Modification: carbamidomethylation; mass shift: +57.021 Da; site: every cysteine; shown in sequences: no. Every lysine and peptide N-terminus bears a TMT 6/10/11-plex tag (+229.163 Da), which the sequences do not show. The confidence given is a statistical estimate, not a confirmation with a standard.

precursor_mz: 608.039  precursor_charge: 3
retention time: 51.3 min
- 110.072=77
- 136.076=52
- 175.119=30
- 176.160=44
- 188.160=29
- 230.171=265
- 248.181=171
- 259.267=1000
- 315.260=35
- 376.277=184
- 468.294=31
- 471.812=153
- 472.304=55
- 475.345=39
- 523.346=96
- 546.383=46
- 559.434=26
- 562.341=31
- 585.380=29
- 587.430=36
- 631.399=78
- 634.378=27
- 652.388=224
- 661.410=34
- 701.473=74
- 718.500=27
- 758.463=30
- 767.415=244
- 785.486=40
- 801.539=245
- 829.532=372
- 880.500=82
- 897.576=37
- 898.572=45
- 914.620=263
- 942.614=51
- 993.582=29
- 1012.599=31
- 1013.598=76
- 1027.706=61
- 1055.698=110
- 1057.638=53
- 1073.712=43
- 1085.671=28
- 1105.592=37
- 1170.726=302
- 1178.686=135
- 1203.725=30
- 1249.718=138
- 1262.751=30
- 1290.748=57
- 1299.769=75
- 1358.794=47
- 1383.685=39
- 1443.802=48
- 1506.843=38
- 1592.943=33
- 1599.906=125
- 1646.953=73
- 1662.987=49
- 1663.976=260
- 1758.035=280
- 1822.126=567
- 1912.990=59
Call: KNQLIN(+0.98)EFK 99%
Molecular formula: C75[13C]12H143N16[15N]3O22 | Calculated monoisotopic mass: 1821.0969 Da | Explained intensity: 41% | Cleavages seen: 8 of 8 | Source protein: Small ribosomal subunit protein uS15 (rpsO, P21473) | Position in protein: 8-16 | Species: Bacillus subtilis | Residues the ladder does not order: none
Fragment annotation:
ion	m/z
b3	829.532
b6	1170.726
cleaved tag	230.171
a4	914.620
a3	801.539
y4	767.415
y3	652.388
y1	376.277
b4++	471.812
b5	1055.698
y2	523.346
y5	880.500
b7	1299.769
b2	701.473
a5	1027.706
b4	942.614
b1	587.430
y6	993.582
y3-H2O	634.378
a1	559.434

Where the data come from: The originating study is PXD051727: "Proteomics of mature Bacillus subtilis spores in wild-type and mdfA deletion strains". Material from Bacillus subtilis PY79 was analysed. Experimental condition: strain: PY79; material: mature spores; extract: high pH reversed-phase peptide fraction; fraction: 5. The peptides result from digestion with trypsin. These spectra were measured on Orbitrap Fusion.